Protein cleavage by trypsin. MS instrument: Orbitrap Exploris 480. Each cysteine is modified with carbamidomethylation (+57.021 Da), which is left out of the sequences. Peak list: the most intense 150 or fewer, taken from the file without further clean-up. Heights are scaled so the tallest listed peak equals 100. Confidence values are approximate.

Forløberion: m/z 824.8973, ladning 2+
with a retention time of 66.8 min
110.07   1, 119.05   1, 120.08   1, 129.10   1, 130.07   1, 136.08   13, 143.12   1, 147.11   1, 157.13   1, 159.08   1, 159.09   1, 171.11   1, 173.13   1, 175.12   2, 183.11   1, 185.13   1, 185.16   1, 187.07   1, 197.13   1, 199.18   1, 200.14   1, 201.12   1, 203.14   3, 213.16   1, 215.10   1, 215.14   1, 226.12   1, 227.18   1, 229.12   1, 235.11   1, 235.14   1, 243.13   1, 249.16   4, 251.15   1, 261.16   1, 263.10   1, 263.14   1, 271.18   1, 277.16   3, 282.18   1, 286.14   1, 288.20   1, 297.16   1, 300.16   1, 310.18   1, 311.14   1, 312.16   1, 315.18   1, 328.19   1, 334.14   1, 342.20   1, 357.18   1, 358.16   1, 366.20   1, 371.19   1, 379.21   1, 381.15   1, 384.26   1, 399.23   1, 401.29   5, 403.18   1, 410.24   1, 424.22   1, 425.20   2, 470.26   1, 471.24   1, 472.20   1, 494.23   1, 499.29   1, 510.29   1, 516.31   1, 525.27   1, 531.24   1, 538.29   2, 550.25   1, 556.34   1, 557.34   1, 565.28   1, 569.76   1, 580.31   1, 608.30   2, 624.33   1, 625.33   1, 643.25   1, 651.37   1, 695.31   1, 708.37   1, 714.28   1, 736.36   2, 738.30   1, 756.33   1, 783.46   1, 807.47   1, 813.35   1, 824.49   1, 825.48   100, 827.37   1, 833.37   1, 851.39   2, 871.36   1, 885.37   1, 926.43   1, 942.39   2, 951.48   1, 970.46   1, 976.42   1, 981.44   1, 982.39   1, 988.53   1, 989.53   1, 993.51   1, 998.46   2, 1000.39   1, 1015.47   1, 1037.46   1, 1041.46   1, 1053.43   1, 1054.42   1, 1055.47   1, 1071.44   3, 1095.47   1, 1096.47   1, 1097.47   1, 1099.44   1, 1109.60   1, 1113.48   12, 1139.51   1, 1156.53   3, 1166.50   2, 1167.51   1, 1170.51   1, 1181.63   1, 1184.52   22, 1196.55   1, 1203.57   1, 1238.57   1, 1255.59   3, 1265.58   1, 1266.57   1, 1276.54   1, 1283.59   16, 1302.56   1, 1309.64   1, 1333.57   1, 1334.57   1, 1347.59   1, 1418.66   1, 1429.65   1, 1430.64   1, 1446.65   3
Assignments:
203.14 y2
366.20 y3
243.13 b2
358.16 b3
471.24 b4
608.30 b5
736.36 b6
851.39 b7
998.46 b8
1113.48 b9
1184.52 b10
1283.59 b11
1446.65 b12
185.13 y2-H2O
833.37 b7-H2O
981.44 b8-NH3
1095.47 b9-H2O
1166.50 b10-H2O
1265.58 b11-H2O
1266.57 b11-NH3
215.14 a2
580.31 a5
708.37 a6
970.46 a8
1156.53 a10
1255.59 a11
1418.66 a12
143.12 internal-AV-CO
159.08 internal-DA-CO
171.11 internal-AV
187.07 internal-DA
201.12 internal-DL-CO
229.12 internal-DL
235.11 internal-DF-CO
235.14 internal-VY-CO
249.16 internal-YL-CO
251.15 internal-LH
263.10 internal-DF
263.14 internal-VY
277.16 internal-YL
286.14 internal-DAV
334.14 internal-FDA
379.21 internal-LHQ
381.15 internal-HQD
494.23 internal-DLHQ
110.07 H immonium
120.08 F immonium
136.08 Y immonium
1096.47 b9-H2O iso1
1097.47 b9-H2O iso2
1167.51 b10-H2O iso1
Interpretation: LEDLHQDFDAVYLA
Probability correct: 99%
Theoretical neutral mass: 1647.7781 Da
Explained intensity: 42%
Backbone bonds with an ion: 11 of 13
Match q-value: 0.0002
Precursor neutral mass: 1647.780 Da
Order taken from the database: L1-E2, L13-A14